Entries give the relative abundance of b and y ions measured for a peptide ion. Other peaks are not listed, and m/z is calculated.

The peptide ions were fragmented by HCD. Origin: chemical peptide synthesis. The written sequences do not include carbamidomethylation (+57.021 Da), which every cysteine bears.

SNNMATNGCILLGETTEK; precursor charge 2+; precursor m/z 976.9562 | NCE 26
147.1128; 5 y1
202.0822; 30 b2
276.1554; 4 y2
316.1252; 33 b3
377.2031; 11 y3
447.1656; 27 b4
478.2508; 27 y4
518.2028; 27 b5
607.2933; 12 y5
619.2504; 9 b6
664.3148; 100 y6
733.2933; 8 b7
777.3989; 55 y7
819.3973; 3 y15²⁺
876.4188; 9 y16²⁺
890.4829; 54 y8
1003.5670; 23 y9
1063.4296; 4 b10
1163.5977; 16 y10
1176.5135; 8 b11
1220.6191; 54 y11
1289.5977; 9 b12
1334.6620; 45 y12
1435.7097; 58 y13
1506.7468; 45 y14
1637.7874; 3 y15

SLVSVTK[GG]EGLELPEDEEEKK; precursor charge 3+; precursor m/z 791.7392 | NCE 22
147.1128; 7 y1
201.1234; 36 b2
300.1918; 23 b3
387.2238; 7 b4
486.2922; 6 b5
502.2326; 22 y8²⁺
558.7746; 8 y9²⁺
623.2959; 5 y10²⁺
629.3379; 7 b11²⁺
685.8799; 7 b12²⁺
708.3486; 7 y12²⁺
772.8699; 6 y13²⁺
893.9389; 11 y14²⁺
944.4627; 41 y15²⁺
958.5204; 9 b8
993.9969; 19 y16²⁺
1003.4578; 35 y8
1015.5419; 35 b9
1037.5129; 100 y17²⁺
1087.0471; 61 y18²⁺
1116.5419; 6 y9
1128.6259; 22 b10
1245.5845; 5 y10
1257.6685; 6 b11
1370.7526; 8 b12

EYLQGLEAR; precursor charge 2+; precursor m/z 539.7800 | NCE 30
175.1190; 9 y1
246.1561; 16 y2
293.1132; 29 b2
337.1850; 4 y6²⁺
375.1987; 14 y3
393.7271; 5 y7²⁺
406.1973; 3 b3
488.2827; 8 y4
545.3042; 100 y5
673.3628; 65 y6
786.4468; 49 y7
949.5101; 2 y8

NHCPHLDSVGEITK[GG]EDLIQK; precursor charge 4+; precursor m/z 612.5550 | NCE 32
147.1128; 22 y1
252.1091; 20 b2
275.1714; 16 y2
323.6294; 16 b5²⁺
380.1714; 6 b6²⁺
388.2554; 11 y3
412.1398; 9 b3
437.6849; 9 b7²⁺
481.2009; 17 b8²⁺
487.5577; 4 b13³⁺
494.2771; 9 y7²⁺
501.3395; 11 y4
530.7351; 9 b9²⁺
544.8010; 21 y8²⁺
559.2458; 24 b10²⁺
601.3430; 3 y9²⁺
616.3665; 17 y5
623.7671; 100 b11²⁺
646.2515; 5 b5
680.3091; 17 b12²⁺
694.3750; 3 y11²⁺
730.8330; 12 b13²⁺
745.4091; 48 y6
787.4252; 4 y13²⁺
874.3624; 4 b7
973.9367; 5 b16²⁺
987.5469; 16 y7
1030.4788; 3 b17²⁺
1060.4629; 2 b9
1088.5946; 15 y8
1246.5270; 7 b11

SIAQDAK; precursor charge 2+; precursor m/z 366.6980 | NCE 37
147.1128; 47 y1
201.1234; 25 b2
218.1499; 100 y2
333.1768; 59 y3
461.2354; 9 y4
515.2460; 2 b5
532.2725; 71 y5

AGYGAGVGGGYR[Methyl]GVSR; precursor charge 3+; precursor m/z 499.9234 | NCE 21
129.0659; 2 b2
292.1292; 8 b3
349.1506; 7 b4
404.7249; 1 y7²⁺
418.2408; 4 y4
420.1878; 12 b5
433.2356; 5 y8²⁺
461.7463; 41 y9²⁺
511.2805; 12 y10²⁺
539.7913; 61 y11²⁺
575.3098; 28 y12²⁺
576.2776; 3 b7
603.8206; 100 y13²⁺
685.3522; 17 y14²⁺
713.8629; 17 y15²⁺

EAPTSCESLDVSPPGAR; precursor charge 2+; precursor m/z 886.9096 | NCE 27
175.1190; 3 y1
201.0870; 2 b2
400.2303; 6 y4
497.2831; 56 y5
584.3151; 36 y6
646.2501; 1 b6
683.3835; 14 y7
775.2927; 5 b7
786.8698; 100 y15²⁺
798.4105; 23 y8
822.3883; 4 y16²⁺
862.3247; 2 b8
911.4945; 9 y9
975.4088; 3 b9
998.5266; 18 y10
1090.4358; 2 b10
1127.5691; 11 y11
1189.5042; 3 b11
1276.5361; 2 b12
1287.5997; 14 y12
1374.6318; 11 y13
1475.6794; 5 y14
1572.7323; 3 y15